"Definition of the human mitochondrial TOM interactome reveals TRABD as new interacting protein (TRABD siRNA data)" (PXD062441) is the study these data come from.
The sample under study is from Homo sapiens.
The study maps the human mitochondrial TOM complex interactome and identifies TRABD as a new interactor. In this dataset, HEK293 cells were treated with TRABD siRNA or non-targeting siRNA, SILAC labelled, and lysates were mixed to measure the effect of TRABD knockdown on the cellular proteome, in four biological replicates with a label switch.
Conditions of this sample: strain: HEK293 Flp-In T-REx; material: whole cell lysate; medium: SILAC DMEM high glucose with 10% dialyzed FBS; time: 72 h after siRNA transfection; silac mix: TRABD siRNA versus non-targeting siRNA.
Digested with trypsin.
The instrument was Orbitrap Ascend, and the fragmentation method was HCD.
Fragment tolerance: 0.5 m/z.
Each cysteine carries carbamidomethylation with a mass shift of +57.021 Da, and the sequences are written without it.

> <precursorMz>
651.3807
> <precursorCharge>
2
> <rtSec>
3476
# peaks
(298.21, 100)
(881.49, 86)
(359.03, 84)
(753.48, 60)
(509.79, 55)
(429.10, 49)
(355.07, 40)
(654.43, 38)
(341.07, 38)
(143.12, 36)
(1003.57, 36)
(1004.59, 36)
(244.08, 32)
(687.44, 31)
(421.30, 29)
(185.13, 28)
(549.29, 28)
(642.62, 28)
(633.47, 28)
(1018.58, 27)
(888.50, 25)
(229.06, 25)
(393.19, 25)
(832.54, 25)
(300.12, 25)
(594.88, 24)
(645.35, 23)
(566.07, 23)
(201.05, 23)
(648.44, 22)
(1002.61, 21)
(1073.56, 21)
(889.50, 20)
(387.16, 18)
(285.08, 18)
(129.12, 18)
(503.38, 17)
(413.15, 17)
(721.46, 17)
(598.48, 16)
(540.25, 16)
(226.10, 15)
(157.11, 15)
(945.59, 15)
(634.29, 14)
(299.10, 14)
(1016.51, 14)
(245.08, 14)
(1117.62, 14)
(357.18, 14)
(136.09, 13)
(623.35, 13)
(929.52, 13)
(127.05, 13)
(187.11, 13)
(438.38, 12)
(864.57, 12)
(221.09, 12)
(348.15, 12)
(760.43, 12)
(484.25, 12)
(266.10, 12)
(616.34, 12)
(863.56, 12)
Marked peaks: 185.13 is y1 | 298.21 is y2 | 413.15 is y3 | 654.43 is y5 | 753.48 is y6 | 881.49 is y7 | 1018.58 is y8 | 509.79 is y8++ | 594.88 is y10++ | 421.30 is b4 | 549.29 is b5 | 648.44 is b6 | 1117.62 is b10 | 863.56 is y7-H2O | 266.10 is b3-H2O | 143.12 is a2 | 393.19 is a4 | 642.62 is parent-H2O++
Peptide call: LGLHQVLQDLR(+10.01)
Confidence in the match: 0.99
Also possible: n/a
Modifications: a heavy SILAC label on R11
Cleavages seen: 8 of 10
Organism: Homo sapiens